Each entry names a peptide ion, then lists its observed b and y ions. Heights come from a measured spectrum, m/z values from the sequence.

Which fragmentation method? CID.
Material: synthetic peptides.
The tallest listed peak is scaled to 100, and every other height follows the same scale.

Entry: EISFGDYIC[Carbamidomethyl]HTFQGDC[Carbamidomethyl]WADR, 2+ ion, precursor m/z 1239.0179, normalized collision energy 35
{361.183, 3} (y(3)); {534.256, 1} (b(5)); {547.262, 6} (y(4)); {649.283, 4} (b(6)); {696.791, 3} (y(11) 2+); {707.293, 100} (y(5))
{776.806, 6} (y(12) 2+); {812.346, 6} (b(7)); {822.320, 9} (y(6)); {828.362, 1} (b(14) 2+); {833.348, 3} (y(13) 2+); {879.341, 52} (y(7))
{914.880, 90} (y(14) 2+); {925.430, 6} (b(8)); {972.394, 12} (y(15) 2+); {1000.904, 28} (y(16) 2+); {1007.400, 31} (y(8)); {1074.439, 31} (y(17) 2+)
{1085.461, 5} (b(9)); {1094.449, 1} (b(18) 2+); {1117.955, 68} (y(18) 2+); {1154.468, 60} (y(9)); {1174.497, 22} (y(19) 2+); {1222.520, 76} (b(10))
{1255.516, 59} (y(10)); {1323.567, 19} (b(11)); {1392.575, 58} (y(11)); {1470.636, 12} (b(12)); {1552.606, 79} (y(12)); {1598.694, 18} (b(13))
{1655.716, 6} (b(14)); {1665.690, 21} (y(13)); {1770.743, 31} (b(15)); {1828.753, 14} (y(14)); {1930.773, 2} (b(16))

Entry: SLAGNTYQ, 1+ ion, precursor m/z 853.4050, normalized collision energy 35
{272.160, 5} (b(3)); {443.225, 26} (b(5)); {525.230, 5} (y(4)); {544.273, 59} (b(6)); {582.252, 28} (y(5)); {653.289, 100} (y(6))
{707.336, 54} (b(7))

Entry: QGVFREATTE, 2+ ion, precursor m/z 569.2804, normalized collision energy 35
{186.087, 3} (b(2)); {249.108, 100} (y(2)); {285.156, 36} (b(3)); {350.156, 53} (y(3)); {353.672, 8} (y(6) 2+); {359.188, 3} (b(6) 2+)
{421.193, 11} (y(4)); {427.206, 19} (y(7) 2+); {432.224, 8} (b(4)); {445.230, 22} (b(8) 2+); {476.740, 11} (y(8) 2+); {495.754, 72} (b(9) 2+)
{505.251, 22} (y(9) 2+); {588.325, 3} (b(5)); {706.337, 42} (y(6)); {717.368, 17} (b(6)); {788.405, 56} (b(7)); {853.405, 75} (y(7))
{889.453, 75} (b(8)); {952.473, 8} (y(8)); {990.500, 19} (b(9)); {1009.495, 31} (y(9))

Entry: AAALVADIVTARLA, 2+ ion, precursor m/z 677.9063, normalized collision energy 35
{203.139, 3} (y(2)); {327.203, 3} (b(4)); {359.240, 8} (y(3)); {426.271, 5} (b(5)); {430.277, 6} (y(4)); {497.308, 3} (b(6))
{531.325, 9} (y(5)); {576.840, 100} (b(12) 2+); {612.335, 3} (b(7)); {630.393, 7} (y(6)); {633.382, 36} (b(13) 2+); {725.419, 6} (b(8))
{743.477, 2} (y(7)); {824.488, 13} (b(9)); {858.504, 4} (y(8)); {925.535, 5} (b(10)); {929.541, 6} (y(9)); {996.572, 5} (b(11))
{1028.610, 3} (y(10)); {1152.674, 31} (b(12))